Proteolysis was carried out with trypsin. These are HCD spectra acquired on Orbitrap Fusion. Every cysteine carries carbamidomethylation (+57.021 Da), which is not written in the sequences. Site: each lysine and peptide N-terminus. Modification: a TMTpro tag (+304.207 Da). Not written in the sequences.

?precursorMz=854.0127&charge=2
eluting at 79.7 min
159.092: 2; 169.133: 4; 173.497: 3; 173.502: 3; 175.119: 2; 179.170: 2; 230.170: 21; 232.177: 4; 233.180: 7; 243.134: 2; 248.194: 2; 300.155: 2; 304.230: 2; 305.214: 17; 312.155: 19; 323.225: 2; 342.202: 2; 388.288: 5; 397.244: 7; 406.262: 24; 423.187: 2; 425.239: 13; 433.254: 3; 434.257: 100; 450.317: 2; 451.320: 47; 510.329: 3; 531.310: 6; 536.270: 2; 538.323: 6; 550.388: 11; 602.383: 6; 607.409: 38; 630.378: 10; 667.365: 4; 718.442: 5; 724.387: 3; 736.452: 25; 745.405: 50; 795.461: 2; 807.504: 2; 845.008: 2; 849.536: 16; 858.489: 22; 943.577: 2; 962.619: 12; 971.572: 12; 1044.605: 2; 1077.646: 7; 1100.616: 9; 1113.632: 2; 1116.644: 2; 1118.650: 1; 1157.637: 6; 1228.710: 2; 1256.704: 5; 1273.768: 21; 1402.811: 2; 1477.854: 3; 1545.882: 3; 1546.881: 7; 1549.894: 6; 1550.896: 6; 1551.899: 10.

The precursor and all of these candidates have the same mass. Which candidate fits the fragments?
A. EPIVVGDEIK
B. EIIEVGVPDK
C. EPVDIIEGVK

Answer: C

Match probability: 99%
Peaks accounted for: b1 434.257; b4 745.405; y1 451.320; y3 607.409; y4 736.452; a1 406.262; b5 858.489; y9 1273.768; internal-PVD 312.155; intact tag 305.214; y5 849.536; internal-PVDI 425.239; y6 962.619; b6 971.572; y2 550.388; b3 630.378; b7 1100.616; y7 1077.646; a3 602.383; b8 1157.637; internal-PVDII 538.323; b2 531.310; y4-H2O 718.442; b9 1256.704; internal-PVDIIE 667.365; a9 1228.710; precursor-H2O++ 845.008; internal-IEG 300.155; internal-IE 243.134; internal-DII 342.202; a6 943.577